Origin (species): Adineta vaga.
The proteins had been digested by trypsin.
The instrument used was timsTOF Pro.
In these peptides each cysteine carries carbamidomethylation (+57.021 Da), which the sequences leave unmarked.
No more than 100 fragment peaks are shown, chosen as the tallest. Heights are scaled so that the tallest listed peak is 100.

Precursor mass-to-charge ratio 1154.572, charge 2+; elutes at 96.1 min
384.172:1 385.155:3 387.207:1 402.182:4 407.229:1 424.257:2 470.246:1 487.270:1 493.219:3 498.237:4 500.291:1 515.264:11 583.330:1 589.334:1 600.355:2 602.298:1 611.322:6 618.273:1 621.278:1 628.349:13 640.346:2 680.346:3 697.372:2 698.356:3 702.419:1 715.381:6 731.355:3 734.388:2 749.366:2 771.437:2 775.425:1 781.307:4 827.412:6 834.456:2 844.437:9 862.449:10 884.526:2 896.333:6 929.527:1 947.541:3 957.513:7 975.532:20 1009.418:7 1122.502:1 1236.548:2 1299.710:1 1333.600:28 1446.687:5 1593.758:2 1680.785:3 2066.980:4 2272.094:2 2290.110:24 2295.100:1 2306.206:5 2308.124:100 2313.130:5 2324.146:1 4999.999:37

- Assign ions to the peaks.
    493.219 y4
  621.278 y5 +Q
  781.307 y6 +C
  896.333 y7 +D
  1009.418 y8 +L
  1122.502 y9 +I
  1236.548 y10 +N
  1333.600 y11 +P
  1446.687 y12 +L
  1593.758 y13 +F
  1680.785 y14 +S
  2066.980 y17 +CII
  402.182 b3 +QLC
  515.264 b4 +I
  628.349 b5 +I
  715.381 b6 +S
  862.449 b7 +F
  975.532 b8 +L
  1299.710 b11 +PNI
  384.172 b3-H2O
  385.155 b3-NH3
  498.237 b4-NH3
  611.322 b5-NH3
  697.372 b6-H2O
  698.356 b6-NH3
  844.437 b7-H2O
  487.270 a4
  600.355 a5
  834.456 a7
  947.541 a8
  2308.124 parent
  387.207 LCI internal
  500.291 LCII internal

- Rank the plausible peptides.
  QLCIISFLPNILDCQSACR (high, 99%)

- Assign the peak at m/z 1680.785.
  m/z 1680.785 is due to y14, that is, the last 14 residues (SFLPNILDCQSACR), charge 1+.